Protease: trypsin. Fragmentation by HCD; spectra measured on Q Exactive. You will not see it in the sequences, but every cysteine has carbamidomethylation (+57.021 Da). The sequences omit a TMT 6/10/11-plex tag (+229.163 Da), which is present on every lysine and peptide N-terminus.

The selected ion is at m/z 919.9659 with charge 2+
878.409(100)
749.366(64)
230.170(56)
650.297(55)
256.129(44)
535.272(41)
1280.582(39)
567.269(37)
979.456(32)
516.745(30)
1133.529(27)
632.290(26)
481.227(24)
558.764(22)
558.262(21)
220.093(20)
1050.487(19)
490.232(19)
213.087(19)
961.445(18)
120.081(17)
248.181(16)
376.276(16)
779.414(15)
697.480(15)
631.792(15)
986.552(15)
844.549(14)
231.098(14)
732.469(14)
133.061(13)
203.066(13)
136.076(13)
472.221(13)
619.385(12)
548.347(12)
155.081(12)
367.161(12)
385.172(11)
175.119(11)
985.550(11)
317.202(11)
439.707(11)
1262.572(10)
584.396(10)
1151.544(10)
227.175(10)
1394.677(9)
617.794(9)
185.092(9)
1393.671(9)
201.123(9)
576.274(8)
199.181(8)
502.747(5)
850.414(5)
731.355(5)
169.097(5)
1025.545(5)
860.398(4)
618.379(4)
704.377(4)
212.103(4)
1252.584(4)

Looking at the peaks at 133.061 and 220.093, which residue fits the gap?
Difference 87.032, in line with serine (S) (residue mass 87.032).

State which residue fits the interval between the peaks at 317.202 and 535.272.
They sit 218.070 apart, and that matches tryptophan (W) with dioxidation (residue mass 218.069).

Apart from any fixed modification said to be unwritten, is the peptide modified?
Yes (dioxidation on W2).

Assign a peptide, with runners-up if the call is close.
SW(+31.99)DVETATELLLSN
How sure: 90%
Also possible: nothing close

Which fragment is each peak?
878.409  b5
749.366  b4
230.170  whole tag
650.297  b3
535.272  b2
1280.582  b9
979.456  b6
1133.529  b8-18
632.290  b3-18
220.093  y2
1050.487  b7
213.087  internal ET-18
961.445  b6-18
231.098  internal ET
133.061  y1
203.066  y2-17
317.202  b1
1262.572  b9-18
1151.544  b8
227.175  internal LL
1394.677  b10 13C
1393.671  b10
201.123  internal LS
199.181  internal LL-28
850.414  a5
731.355  b4-18
860.398  b5-18
1252.584  a9

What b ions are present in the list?
b1, b2, b3, b4, b5, b6, b7, b8, b9 and b10.